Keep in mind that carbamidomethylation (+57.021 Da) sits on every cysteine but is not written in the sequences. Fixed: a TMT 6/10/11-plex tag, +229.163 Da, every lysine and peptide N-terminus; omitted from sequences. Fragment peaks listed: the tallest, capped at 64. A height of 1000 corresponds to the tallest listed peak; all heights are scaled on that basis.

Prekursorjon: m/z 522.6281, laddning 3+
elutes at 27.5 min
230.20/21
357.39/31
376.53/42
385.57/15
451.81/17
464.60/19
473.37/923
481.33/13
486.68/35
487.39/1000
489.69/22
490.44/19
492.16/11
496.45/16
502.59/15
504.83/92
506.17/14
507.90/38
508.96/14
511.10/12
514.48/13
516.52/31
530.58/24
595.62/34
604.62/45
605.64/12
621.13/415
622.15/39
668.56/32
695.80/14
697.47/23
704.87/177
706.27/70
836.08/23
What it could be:
* FEDTGGPTRK (medium, 80%)
* something unlisted (very low, 20%)
Explained peaks: 473.37 y7++, 530.58 y8++, 621.13 b3, 836.08 b6, 516.52 prec-H2O+++, 622.15 b3 M+1

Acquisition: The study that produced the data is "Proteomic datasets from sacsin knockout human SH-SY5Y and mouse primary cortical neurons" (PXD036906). Sample origin: Mus musculus. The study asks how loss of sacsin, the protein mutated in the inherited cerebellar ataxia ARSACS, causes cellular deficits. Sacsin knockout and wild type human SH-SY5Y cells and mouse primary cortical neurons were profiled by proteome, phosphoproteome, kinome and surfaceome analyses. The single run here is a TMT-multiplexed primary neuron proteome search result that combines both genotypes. Digested with trypsin. Fragmentation used: CID. Fragment m/z values are accurate only to about 0.5.